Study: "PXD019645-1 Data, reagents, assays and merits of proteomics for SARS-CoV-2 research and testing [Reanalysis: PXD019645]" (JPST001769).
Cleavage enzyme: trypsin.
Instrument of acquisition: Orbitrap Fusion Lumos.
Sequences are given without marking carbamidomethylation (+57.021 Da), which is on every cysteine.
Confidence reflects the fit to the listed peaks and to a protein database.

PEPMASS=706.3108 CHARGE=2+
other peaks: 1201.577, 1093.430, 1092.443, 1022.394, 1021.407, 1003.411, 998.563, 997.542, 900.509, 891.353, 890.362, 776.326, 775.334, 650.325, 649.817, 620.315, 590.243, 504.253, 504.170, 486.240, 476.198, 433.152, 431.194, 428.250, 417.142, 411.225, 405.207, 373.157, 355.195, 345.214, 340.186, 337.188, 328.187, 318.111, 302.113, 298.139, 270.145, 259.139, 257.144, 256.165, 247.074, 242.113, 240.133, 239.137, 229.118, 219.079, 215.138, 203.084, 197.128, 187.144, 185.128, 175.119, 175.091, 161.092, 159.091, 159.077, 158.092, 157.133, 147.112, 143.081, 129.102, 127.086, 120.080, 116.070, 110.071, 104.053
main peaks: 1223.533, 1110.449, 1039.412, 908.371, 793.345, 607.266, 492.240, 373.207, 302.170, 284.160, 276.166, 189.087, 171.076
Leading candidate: STLAMDWDSETR (99%)
Theoretical neutral mass: 1410.6085 Da
Precursor error: -1.1 ppm
Neutral mass: 1410.607 Da
Residues whose order the peaks leave open: S1-T2
Peak assignments:
104.05 imm. M
157.13 int LA-CO
158.09 y1-NH3
159.09 imm. W
161.09 a2
171.08 b2-H2O
175.09 int AM-CO
175.12 y1
185.13 int LA
187.14 int TL-CO
189.09 b2
197.13 int TL-H2O
203.08 int AM
215.14 int TL
219.08 int MD-CO
247.07 int MD
259.14 y2-NH3
276.17 y2
284.16 b3-H2O
302.11 int DW
302.17 b3
318.11 int AMD
345.21 a4
355.20 b4-H2O
373.21 b4
405.21 y3
417.14 int DWD
431.19 int LAMD
433.15 int MDW
486.24 b5-H2O
492.24 y4
504.17 int DWDS
590.24 y5-NH3
607.27 y5
775.33 y6-H2O
776.33 y6-NH3
793.35 y6
890.36 y7-H2O
891.35 y7-NH3
908.37 y7
1021.41 y8-H2O
1022.39 y8-NH3
1039.41 y8
1092.44 y9-H2O
1093.43 y9-NH3
1110.45 y9
1223.53 y10